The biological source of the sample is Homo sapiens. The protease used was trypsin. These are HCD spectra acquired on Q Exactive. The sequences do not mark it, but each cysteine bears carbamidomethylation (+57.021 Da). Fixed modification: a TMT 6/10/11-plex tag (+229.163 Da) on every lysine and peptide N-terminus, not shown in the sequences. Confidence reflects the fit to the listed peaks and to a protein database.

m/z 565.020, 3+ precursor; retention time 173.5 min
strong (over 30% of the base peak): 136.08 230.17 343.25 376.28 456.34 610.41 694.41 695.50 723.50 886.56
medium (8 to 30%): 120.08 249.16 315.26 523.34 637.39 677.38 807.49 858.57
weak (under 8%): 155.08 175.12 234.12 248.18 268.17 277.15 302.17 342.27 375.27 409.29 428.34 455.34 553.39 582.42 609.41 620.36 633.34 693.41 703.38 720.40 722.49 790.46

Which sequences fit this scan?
{"ILPGLYIGNFK": 0.99}

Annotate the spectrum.
b5 723.50, imm. Y 136.08, b2 456.34, b4 610.41, y4 694.41, y1 376.28, tag ion 230.17, b1 343.25, a5 695.50, b6 886.56, y2 523.34, y4-NH3 677.38, y3 637.39, a1 315.26, y5 807.49, a6 858.57, internal LY-CO 249.16, imm. F 120.08, a2 428.34, y3-NH3 620.36, internal LPG 268.17, y5-NH3 790.46, internal LY 277.15, a4 582.42, b3 553.39, internal PG 155.08

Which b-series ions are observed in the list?
b1, b2, b3, b4, b5 and b6.